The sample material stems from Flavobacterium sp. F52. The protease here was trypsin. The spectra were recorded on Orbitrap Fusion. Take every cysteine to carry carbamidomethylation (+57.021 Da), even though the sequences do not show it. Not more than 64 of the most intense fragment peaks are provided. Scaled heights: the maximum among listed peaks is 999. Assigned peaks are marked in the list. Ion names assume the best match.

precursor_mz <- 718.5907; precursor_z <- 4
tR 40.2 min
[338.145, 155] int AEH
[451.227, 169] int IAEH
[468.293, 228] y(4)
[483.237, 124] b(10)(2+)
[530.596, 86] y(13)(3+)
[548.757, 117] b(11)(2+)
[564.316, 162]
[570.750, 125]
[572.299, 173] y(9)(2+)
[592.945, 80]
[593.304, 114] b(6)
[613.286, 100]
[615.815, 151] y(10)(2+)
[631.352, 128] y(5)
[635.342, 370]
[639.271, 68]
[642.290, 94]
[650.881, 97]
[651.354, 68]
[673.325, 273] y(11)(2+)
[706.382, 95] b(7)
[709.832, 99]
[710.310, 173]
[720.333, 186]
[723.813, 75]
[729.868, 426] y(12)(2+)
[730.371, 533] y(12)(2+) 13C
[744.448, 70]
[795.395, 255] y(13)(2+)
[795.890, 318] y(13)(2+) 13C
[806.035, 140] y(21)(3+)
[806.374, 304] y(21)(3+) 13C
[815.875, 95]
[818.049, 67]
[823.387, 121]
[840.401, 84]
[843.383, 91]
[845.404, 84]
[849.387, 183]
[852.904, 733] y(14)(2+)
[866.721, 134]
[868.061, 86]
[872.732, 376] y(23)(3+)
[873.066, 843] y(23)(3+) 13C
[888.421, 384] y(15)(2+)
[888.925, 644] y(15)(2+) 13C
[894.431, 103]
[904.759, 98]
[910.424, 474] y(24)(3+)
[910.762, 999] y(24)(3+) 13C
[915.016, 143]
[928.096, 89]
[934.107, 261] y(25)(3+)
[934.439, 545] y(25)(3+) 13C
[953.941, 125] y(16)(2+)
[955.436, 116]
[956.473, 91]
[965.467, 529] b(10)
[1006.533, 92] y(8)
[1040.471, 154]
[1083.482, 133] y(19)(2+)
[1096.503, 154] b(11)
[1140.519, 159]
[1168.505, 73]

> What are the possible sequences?
AAIAEHLSGDMADMLDSHDFIYAHIK
Assignment confidence: very high